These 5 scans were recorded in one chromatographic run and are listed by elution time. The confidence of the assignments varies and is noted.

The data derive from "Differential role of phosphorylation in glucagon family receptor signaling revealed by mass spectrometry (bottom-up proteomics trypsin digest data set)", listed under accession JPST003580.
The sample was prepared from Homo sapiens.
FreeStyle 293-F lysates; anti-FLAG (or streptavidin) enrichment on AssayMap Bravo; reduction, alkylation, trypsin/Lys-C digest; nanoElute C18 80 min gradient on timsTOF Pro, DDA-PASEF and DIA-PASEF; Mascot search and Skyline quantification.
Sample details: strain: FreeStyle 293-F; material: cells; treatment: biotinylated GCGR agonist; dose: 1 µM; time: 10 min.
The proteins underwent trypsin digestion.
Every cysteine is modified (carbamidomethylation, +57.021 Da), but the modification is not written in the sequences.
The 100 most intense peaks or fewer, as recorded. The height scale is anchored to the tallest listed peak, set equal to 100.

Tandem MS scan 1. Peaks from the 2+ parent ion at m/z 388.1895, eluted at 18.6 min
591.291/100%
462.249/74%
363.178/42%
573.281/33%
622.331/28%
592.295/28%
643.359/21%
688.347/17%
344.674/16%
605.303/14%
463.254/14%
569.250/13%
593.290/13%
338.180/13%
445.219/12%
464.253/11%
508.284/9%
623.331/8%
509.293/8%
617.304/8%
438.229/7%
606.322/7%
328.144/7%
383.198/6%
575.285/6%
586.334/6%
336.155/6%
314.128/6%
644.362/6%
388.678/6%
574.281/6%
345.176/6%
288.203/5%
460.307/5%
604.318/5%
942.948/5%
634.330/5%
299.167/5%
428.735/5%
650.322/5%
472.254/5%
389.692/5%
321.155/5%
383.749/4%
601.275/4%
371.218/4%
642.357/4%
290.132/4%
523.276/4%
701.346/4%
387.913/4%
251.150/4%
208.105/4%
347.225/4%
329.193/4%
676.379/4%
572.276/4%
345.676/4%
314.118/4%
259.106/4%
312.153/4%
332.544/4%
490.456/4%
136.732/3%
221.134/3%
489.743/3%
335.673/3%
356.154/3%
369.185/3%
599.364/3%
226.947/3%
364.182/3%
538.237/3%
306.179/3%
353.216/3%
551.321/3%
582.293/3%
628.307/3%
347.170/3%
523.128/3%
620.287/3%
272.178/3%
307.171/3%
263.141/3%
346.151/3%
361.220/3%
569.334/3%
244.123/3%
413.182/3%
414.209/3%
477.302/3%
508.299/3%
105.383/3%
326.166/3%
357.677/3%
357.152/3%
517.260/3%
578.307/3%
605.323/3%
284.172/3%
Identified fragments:
335.673	y6-H2O++
344.674	y6++
345.176	y6++ iso1
345.676	y6++ iso2
346.151	y3-NH3
363.178	y3
364.182	y3 iso1
445.219	y4-NH3
462.249	y4
463.254	y4 iso1
573.281	y5-H2O
574.281	y5-H2O iso1
591.291	y5
592.295	y5 iso1
601.275	b6
688.347	y6
Best hit: SPEVGMR, probability 0.90
Source protein: Stalled ribosome sensor GCN1 (GCN1, Q92616)
Observed mass: 774.364 Da
Stretches of unproven order: G5-M6

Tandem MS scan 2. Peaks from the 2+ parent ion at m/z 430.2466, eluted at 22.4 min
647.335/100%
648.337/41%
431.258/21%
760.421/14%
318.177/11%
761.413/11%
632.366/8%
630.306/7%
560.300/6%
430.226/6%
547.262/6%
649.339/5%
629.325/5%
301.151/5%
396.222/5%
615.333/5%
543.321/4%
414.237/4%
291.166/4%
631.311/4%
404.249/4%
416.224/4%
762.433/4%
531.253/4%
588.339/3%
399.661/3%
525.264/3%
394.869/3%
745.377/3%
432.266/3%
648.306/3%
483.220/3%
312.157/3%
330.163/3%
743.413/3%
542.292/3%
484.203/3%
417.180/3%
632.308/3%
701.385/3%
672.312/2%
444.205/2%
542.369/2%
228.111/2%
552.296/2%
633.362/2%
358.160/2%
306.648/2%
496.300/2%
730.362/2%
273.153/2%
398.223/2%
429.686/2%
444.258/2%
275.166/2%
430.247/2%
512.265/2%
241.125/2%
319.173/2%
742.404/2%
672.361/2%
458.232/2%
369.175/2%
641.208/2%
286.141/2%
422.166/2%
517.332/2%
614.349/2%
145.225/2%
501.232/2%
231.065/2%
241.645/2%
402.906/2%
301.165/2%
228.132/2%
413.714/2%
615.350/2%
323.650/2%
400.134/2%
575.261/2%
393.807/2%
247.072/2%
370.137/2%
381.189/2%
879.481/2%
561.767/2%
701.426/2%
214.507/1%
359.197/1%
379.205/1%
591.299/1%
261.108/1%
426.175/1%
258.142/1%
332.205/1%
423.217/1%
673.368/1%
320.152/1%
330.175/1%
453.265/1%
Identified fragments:
228.132	int(LN)
301.151	y3-NH3
318.177	y3
414.237	y4-NH3
430.247	precursor++
542.292	y5-H2O
560.300	y5
629.325	y6-H2O
630.306	y6-NH3
631.311	y6-NH3 iso1
647.335	y6
648.337	y6 iso1
649.339	y6 iso2
742.404	y7-H2O
760.421	y7
Best hit: VISELNGK, probability 0.35 / VQESGIVK, probability 0.30 / none of these, probability 0.35
Observed mass: 858.479 Da

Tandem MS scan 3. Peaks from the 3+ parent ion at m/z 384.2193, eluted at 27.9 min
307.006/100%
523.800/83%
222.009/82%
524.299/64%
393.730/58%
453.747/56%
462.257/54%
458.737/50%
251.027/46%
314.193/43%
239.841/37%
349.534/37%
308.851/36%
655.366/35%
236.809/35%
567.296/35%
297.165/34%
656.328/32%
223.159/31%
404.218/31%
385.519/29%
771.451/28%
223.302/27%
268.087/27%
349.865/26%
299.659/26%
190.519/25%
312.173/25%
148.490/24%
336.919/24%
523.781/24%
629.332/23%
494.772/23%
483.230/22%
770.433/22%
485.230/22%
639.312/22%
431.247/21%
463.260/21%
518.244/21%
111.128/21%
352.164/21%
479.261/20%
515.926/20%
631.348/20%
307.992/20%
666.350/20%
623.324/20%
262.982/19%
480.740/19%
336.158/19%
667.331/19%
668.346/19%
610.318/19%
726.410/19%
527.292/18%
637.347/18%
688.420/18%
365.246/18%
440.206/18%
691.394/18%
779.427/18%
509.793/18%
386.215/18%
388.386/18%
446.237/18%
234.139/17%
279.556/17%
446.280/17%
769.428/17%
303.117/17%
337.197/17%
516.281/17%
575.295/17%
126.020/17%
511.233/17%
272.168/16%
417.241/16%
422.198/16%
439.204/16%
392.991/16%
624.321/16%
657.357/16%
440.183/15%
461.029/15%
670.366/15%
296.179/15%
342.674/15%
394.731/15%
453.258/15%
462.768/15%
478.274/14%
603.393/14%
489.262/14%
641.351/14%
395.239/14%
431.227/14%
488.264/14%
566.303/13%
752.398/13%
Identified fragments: nothing assigned
Best hit: unidentified
Observed mass: 1149.636 Da

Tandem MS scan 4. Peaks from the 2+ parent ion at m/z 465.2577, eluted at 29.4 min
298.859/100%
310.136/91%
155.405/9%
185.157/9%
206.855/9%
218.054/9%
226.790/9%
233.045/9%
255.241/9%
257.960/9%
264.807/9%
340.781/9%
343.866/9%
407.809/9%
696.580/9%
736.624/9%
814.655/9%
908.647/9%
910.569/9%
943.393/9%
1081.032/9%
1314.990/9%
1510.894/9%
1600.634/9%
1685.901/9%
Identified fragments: nothing assigned
Best hit: unknown
Observed mass: 928.501 Da

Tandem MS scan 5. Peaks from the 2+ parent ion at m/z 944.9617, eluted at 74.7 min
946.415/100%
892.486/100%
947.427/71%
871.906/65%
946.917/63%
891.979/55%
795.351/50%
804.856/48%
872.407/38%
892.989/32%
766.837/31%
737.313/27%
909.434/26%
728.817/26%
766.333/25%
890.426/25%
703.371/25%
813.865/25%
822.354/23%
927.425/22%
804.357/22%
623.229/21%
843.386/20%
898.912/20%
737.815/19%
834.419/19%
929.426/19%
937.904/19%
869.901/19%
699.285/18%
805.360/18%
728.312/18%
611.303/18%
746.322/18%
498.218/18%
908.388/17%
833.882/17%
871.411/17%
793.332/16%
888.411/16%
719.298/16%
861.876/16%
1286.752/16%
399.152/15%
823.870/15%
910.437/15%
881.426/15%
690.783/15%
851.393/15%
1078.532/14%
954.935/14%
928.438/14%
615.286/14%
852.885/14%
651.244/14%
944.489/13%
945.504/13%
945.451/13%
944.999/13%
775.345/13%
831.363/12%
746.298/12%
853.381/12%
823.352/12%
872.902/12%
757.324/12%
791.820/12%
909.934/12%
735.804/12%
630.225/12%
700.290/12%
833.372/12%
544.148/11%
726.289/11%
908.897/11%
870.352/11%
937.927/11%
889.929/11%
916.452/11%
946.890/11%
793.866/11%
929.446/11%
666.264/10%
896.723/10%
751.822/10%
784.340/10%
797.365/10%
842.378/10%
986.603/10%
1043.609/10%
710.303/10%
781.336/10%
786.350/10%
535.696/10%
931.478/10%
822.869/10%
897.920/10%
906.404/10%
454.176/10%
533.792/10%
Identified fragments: nothing assigned
Best hit: unidentified
Observed mass: 1887.909 Da